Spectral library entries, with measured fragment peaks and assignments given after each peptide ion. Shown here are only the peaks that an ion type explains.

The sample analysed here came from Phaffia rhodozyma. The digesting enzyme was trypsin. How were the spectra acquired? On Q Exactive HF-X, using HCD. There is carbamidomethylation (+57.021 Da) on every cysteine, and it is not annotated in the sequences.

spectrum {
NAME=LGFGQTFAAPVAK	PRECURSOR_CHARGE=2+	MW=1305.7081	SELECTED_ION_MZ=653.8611
989.54: 26 "y10",
804.46: 37 "y8",
703.41: 26 "y7",
556.35: 27 "y6",
485.31: 17 "y5",
414.27: 74 "y4",
268.16: 14 "int(APV)",
218.15: 17 "y2",
201.12: 22 "y2-NH3",
171.11: 20 "b2",
147.11: 34 "y1",
130.09: 19 "y1-NH3",
129.10: 40 "y1-H2O",
120.08: 100 "imm. F"
}
Match probability: 0.99

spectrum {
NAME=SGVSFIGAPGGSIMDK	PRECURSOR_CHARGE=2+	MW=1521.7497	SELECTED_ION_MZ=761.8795
1279.64: 9 "y13",
1192.60: 11 "y12",
1045.53: 32 "y11",
932.45: 86 "y10",
875.42: 15 "y9",
804.39: 100 "y8",
786.39: 6 "y8-H2O",
707.35: 5 "y7",
506.26: 6 "y4",
478.23: 13 "b5",
460.22: 18 "b5-H2O",
450.23: 10 "a5",
412.22: 6 "int(PGGSI)",
393.18: 10 "y3",
331.16: 8 "b4",
313.15: 12 "b4-H2O",
262.14: 5 "y2",
244.13: 17 "b3",
235.11: 10 "int(SF)",
226.12: 6 "b3-H2O",
207.11: 6 "int(SF-CO)",
147.11: 6 "y1",
129.10: 5 "y1-H2O",
120.08: 6 "imm. F"
}
Match probability: 0.99

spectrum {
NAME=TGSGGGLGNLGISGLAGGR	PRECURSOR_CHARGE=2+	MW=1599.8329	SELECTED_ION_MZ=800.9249
1298.72: 9 "y15",
1241.69: 11 "y14",
1184.67: 14 "y13",
1071.59: 79 "y12",
1014.57: 23 "y11",
900.52: 31 "y10",
814.41: 8 "b10",
792.42: 8 "prec-NH3++",
791.92: 6 "prec-H2O++",
787.44: 100 "y9",
730.42: 17 "y8",
684.29: 8 "b9-NH3",
617.34: 61 "y7",
569.26: 11 "b8-H2O",
530.30: 23 "y6",
530.26: 9 "b7",
512.25: 22 "b7-H2O",
502.26: 16 "a7",
399.16: 21 "b6-H2O",
360.20: 28 "y4",
342.14: 8 "b5-H2O",
289.16: 26 "y3",
285.12: 6 "b4-H2O",
232.14: 5 "y2",
175.12: 15 "y1",
171.11: 10 "int(GL)",
159.08: 12 "b2"
}
Match probability: 0.99